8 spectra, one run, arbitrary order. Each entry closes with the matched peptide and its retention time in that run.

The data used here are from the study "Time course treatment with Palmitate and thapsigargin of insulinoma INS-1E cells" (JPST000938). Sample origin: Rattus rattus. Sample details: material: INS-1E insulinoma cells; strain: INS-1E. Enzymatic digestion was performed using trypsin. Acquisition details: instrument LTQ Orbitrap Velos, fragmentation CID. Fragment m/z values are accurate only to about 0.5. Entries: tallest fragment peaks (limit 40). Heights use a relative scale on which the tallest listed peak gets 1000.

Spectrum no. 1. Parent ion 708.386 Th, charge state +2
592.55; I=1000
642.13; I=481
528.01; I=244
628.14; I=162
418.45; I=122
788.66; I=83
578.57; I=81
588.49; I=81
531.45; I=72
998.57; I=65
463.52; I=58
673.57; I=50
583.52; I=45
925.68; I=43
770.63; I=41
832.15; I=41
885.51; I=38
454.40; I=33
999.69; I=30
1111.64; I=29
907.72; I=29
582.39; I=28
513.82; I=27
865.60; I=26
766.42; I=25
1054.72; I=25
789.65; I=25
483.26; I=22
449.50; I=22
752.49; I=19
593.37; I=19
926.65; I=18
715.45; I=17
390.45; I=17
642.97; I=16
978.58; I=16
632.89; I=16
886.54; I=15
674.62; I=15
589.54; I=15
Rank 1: (+304.21)-ILGLSHEEVD [99%]
Ions assigned: 885.51 y8 | 998.57 y9 | 418.45 b1 | 531.45 b2 | 588.49 b3 | 788.66 b5 | 925.68 b6 | 1054.72 b7 | 528.01 b7++ | 592.55 b8++ | 642.13 b9++ | 770.63 b5-H2O | 907.72 b6-H2O | 673.57 a4 | 589.54 b3 isotope | 789.65 b5 isotope | 886.54 y8 isotope | 926.65 b6 isotope | 999.69 y9 isotope
Retention time: 62.3 min

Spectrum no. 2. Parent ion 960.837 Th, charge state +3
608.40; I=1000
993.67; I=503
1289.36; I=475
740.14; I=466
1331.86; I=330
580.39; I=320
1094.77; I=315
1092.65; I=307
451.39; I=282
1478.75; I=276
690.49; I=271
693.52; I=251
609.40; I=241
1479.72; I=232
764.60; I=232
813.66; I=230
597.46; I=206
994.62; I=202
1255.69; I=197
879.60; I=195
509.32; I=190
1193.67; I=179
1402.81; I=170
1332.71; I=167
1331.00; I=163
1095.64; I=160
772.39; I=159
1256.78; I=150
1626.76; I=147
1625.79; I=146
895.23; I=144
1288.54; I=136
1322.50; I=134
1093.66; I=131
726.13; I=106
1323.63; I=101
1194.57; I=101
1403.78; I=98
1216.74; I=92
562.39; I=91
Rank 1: (+304.21)-GFVPNM(+15.99)QVEGVFYVNDALEK(+304.21) [99%]
Ions assigned: 451.39 y1 | 580.39 y2 | 693.52 y3 | 764.60 y4 | 879.60 y5 | 993.67 y6 | 1092.65 y7 | 1255.69 y8 | 1402.81 y9 | 509.32 b2 | 608.40 b3 | 1193.67 b8 | 597.46 b8++ | 690.49 b10++ | 1478.75 b11 | 740.14 b11++ | 1625.79 b12 | 813.66 b12++ | 895.23 b13++ | 1094.77 b17++ | 562.39 y2-H2O | 609.40 b3 isotope | 994.62 y6 isotope | 1093.66 y7 isotope | 1194.57 b8 isotope | 1256.78 y8 isotope | 1403.78 y9 isotope | 1479.72 b11 isotope | 1626.76 b12 isotope
Retention time: 74.7 min

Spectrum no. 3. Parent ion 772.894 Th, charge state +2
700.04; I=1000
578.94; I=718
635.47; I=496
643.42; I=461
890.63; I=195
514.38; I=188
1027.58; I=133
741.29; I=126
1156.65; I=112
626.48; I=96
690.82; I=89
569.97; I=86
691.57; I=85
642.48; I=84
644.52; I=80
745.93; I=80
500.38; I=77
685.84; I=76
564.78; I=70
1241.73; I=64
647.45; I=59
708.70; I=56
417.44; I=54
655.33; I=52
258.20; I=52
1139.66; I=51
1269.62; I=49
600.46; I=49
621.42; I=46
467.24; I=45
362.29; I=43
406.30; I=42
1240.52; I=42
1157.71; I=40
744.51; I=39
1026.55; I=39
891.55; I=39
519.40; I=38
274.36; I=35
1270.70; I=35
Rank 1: (+304.21)-TLQNEHELEQ [99%]
Ions assigned: 655.33 y5 | 1026.55 y8 | 406.30 b1 | 519.40 b2 | 647.45 b3 | 890.63 b5 | 1027.58 b6 | 1156.65 b7 | 578.94 b7++ | 1269.62 b8 | 635.47 b8++ | 700.04 b9++ | 258.20 y2-H2O | 500.38 y4-H2O | 744.51 b4-NH3 | 626.48 b8-H2O++ | 1241.73 a8 | 569.97 b7-H2O++ or y9++ | 891.55 b5 isotope | 1157.71 b7 isotope | 1270.70 b8 isotope
Retention time: 26.7 min

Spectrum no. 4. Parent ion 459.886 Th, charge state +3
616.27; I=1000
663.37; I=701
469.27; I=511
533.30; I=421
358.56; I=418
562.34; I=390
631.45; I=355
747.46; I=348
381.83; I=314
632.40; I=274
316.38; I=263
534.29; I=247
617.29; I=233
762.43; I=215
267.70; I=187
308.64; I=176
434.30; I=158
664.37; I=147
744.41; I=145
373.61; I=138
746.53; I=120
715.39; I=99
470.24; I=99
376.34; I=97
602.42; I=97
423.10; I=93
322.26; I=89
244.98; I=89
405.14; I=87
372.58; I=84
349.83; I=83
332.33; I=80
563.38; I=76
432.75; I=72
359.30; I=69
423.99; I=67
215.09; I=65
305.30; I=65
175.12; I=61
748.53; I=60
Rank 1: (+304.21)-GGDEVM(+15.99)FM(+15.99)R [99%]
Ions assigned: 175.12 y1 | 322.26 y2 | 469.27 y3 | 616.27 y4 | 308.64 y4++ | 715.39 y5 | 358.56 y5++ | 423.10 y6++ | 267.70 b3++ | 663.37 b4 | 332.33 b4++ | 762.43 b5 | 381.83 b5++ | 602.42 b8++ | 305.30 y2-NH3 | 744.41 b5-H2O | 470.24 y3 isotope | 617.29 y4 isotope | 664.37 b4 isotope
Retention time: 25.9 min

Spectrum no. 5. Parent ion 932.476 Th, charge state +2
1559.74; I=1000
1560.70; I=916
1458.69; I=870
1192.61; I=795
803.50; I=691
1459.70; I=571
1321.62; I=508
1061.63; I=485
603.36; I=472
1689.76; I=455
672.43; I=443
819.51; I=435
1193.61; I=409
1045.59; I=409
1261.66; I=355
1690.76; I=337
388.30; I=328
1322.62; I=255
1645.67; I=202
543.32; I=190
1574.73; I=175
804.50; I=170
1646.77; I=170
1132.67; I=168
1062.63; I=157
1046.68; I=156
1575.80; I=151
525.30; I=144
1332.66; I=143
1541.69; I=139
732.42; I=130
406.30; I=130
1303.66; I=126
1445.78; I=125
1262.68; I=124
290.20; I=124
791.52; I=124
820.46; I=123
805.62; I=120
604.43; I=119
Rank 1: (+304.21)-THEFIEAEAIEDR [90%]
Ions assigned: 290.20 y2 | 603.36 y5 | 732.42 y6 | 803.50 y7 | 1045.59 y9 | 1192.61 y10 | 1321.62 y11 | 1458.69 y12 | 406.30 b1 | 543.32 b2 | 672.43 b3 | 819.51 b4 | 1061.63 b6 | 1132.67 b7 | 1261.66 b8 | 1332.66 b9 | 1445.78 b10 | 1574.73 b11 | 1689.76 b12 | 1303.66 y11-H2O | 525.30 b2-H2O | 791.52 a4 | 604.43 y5 isotope | 804.50 y7 isotope | 820.46 b4 isotope | 1046.68 y9 isotope | 1062.63 b6 isotope | 1193.61 y10 isotope | 1262.68 b8 isotope | 1322.62 y11 isotope | 1459.70 y12 isotope | 1575.80 b11 isotope | 1690.76 b12 isotope
Retention time: 54.6 min

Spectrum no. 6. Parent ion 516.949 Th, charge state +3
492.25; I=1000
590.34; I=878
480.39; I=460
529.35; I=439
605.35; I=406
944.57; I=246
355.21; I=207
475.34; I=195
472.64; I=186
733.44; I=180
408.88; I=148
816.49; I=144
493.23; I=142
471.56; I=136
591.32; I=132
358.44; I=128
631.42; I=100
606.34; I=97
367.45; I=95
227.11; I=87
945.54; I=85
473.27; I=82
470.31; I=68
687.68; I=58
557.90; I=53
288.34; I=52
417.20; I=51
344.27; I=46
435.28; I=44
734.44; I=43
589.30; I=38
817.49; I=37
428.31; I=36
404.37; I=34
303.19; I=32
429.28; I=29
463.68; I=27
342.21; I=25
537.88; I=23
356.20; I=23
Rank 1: (+304.21)-GLDPEQLGM(+15.99)LR [99%]
Ions assigned: 288.34 y2 | 435.28 y3 | 492.25 y4 | 605.35 y5 | 303.19 y5++ | 733.44 y6 | 367.45 y6++ | 480.39 y8++ | 537.88 y9++ | 475.34 b2 | 590.34 b3 | 344.27 b4++ | 816.49 b5 | 408.88 b5++ | 944.57 b6 | 472.64 b6++ | 529.35 b7++ | 557.90 b8++ | 631.42 b9++ | 417.20 y3-H2O | 463.68 b6-H2O++ | 493.23 y4 isotope | 591.32 b3 isotope | 606.34 y5 isotope | 734.44 y6 isotope | 817.49 b5 isotope | 945.54 b6 isotope
Retention time: 60.6 min

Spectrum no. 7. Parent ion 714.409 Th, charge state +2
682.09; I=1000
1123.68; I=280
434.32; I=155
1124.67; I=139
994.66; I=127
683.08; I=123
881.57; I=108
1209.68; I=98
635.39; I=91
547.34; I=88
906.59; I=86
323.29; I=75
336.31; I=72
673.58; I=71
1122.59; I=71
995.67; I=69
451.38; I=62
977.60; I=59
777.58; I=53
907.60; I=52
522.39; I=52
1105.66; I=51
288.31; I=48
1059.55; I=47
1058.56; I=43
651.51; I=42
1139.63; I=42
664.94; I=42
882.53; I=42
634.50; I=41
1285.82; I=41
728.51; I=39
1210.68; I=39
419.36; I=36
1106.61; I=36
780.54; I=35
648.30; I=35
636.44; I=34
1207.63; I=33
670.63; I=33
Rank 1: (+304.21)-EITEEAK(+304.21) [99%]
Ions assigned: 451.38 y1 | 522.39 y2 | 651.51 y3 | 780.54 y4 | 881.57 y5 | 994.66 y6 | 434.32 b1 | 547.34 b2 | 777.58 b4 | 906.59 b5 | 634.50 y3-NH3 | 882.53 y5 isotope | 907.60 b5 isotope | 995.67 y6 isotope
Retention time: 21.7 min

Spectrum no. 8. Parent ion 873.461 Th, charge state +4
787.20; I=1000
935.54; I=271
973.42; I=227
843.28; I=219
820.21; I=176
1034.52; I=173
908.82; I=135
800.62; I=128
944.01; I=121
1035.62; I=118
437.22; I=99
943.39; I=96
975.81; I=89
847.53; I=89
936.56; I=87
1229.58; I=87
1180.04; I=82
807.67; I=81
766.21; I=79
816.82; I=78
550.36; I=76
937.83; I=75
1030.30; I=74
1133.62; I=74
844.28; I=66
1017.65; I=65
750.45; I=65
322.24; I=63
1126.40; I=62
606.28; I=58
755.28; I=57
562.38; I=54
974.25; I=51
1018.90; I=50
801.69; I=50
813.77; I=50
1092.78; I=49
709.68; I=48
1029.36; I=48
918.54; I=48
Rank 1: (+304.21)-AAYHPEFPTVLTALEIDNAVVANSLIDM(+15.99)R [99%]
Ions assigned: 322.24 y2 | 437.22 y3 | 550.36 y4 | 750.45 y6 | 935.54 y8 | 1034.52 y9 | 1133.62 y10 | 973.42 b6 | 709.68 b10++ | 766.21 b11++ | 908.82 b14++ | 1180.04 b19++ | 1229.58 b20++ | 847.53 y7-NH3 | 918.54 y8-NH3 | 1017.65 y9-NH3 | 807.67 b12-H2O++ | 936.56 y8 isotope | 974.25 b6 isotope | 1035.62 y9 isotope
Retention time: 91.4 min